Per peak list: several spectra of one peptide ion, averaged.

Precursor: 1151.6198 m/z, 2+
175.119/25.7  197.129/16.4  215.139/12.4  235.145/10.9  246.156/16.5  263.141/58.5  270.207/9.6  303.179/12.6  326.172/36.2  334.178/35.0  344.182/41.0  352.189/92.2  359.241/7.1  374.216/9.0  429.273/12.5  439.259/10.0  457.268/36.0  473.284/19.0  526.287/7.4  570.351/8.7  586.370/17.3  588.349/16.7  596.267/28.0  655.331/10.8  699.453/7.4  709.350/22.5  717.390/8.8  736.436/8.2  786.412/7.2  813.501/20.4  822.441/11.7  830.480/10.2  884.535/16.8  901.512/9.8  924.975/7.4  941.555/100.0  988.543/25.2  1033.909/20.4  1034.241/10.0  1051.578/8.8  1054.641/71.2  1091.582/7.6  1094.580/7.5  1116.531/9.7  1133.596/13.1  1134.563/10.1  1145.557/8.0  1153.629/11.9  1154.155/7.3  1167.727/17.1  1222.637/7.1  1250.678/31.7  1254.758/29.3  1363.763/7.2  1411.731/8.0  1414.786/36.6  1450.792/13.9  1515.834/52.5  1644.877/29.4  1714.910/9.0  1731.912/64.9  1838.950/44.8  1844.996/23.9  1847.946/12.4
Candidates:
- LTEILSETC[+57.0215]SIIGAN[+0.9840]ILNIAR - 99%
Bonds covered: 10 of 20
Protein: S-adenosylmethionine decarboxylase proenzyme (speD, P0A7F6)
Position in protein: 48-68
Taxon: Escherichia coli
Residues whose order the peaks leave open: L1-T2, S6-N15
Assigned peaks: 344.18 [b(3)] | 326.17 [b(3)-H2O] | 457.27 [b(4)] | 175.12 [y(1)] | 473.28 [y(4)] | 586.37 [y(5)] | 246.16 [y(2)] | 197.13 [b(2)-H2O] | 429.27 [a(4)] | 215.14 [b(2)] | 439.26 [b(4)-H2O] | 1116.53 [b(10)-H2O] | 570.35 [b(5)] | 699.45 [y(6)] | 359.24 [y(3)]

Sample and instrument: The biological material was derived from Escherichia coli. Method used for fragmentation: HCD.